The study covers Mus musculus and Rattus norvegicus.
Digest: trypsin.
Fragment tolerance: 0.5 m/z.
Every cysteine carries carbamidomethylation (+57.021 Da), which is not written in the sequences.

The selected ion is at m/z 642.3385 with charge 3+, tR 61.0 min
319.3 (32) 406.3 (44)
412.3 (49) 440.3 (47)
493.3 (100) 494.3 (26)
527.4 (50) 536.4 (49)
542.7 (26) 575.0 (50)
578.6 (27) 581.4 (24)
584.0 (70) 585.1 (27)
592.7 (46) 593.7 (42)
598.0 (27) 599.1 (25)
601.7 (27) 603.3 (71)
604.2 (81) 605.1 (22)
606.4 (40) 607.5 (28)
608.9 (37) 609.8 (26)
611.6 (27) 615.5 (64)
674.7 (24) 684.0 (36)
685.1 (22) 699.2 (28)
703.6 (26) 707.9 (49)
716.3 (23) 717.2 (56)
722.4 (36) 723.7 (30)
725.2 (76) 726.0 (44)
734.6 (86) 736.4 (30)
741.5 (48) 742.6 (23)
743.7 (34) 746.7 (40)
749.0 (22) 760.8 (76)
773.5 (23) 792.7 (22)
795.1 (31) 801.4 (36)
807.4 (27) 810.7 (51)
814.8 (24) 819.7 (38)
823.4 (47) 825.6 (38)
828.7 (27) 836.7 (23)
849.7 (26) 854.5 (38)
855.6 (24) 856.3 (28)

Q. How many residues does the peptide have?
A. 19 residues in total.

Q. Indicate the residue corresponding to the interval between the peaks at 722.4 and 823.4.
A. Delta = 101.0; match: threonine (T) (residue mass 101.0).

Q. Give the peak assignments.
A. y3 at 319.3, y4 at 406.3, y5 at 493.3, y7 at 722.4, y8 at 823.4, y10^2 at 536.4, y14^2 at 743.7, y16^2 at 828.7, b5 at 440.3, b8 at 741.5, b9 at 854.5, b14^2 at 717.2, b15^2 at 760.8, y5 13C at 494.3, b8 13C at 742.6, b9 13C at 855.6

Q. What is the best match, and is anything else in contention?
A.
1. VGLGITTVLTM[+15.9949]TTQSSGSR 99%

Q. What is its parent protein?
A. Glycine receptor subunit alpha-1 (Glra1, Q64018, Mus musculus), residues 281 to 299; number of other genes with the same peptide: 4.